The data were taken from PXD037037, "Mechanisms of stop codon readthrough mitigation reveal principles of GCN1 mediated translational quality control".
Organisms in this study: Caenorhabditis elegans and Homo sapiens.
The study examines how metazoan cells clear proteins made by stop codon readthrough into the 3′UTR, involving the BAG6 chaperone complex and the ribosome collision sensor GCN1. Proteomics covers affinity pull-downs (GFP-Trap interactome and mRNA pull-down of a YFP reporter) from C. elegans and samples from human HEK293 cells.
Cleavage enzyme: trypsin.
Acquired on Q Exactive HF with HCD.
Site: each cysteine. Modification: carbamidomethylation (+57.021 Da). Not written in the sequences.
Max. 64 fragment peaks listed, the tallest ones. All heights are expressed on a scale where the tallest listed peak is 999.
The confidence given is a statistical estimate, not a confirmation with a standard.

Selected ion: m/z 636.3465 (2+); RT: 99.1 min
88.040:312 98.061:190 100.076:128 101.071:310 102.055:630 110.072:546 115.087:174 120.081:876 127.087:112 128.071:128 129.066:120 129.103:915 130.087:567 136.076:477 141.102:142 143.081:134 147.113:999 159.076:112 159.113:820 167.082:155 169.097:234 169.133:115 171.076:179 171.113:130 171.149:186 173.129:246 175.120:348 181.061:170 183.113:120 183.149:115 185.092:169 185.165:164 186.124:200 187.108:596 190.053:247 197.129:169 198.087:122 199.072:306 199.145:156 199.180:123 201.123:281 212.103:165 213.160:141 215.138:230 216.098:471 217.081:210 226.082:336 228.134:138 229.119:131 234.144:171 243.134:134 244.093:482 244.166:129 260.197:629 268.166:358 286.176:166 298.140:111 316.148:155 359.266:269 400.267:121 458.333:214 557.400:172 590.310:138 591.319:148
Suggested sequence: NENEDIVVVLK, probability 0.99
Calculated mass: 1270.6769 Da
Matched intensity: 34%
Bond coverage: 6 of 10
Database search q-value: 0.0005
Protein: Pinin/SDK/MemA protein domain-containing protein (pnn-1, Q95ZQ5)
Residues: 325-335
Taxon: Caenorhabditis elegans
Precursor neutral mass: 1270.678 Da
Assigned peaks: y_1 = 147.113, y_2 = 260.197, y_3 = 359.266, y_4 = 458.333, y_5 = 557.400, b_2 = 244.093, y_1-H2O = 129.103, y_1-NH3 = 130.087, b_2-H2O = 226.082, a_2 = 216.098, imm(D) = 88.040, imm(E) = 102.055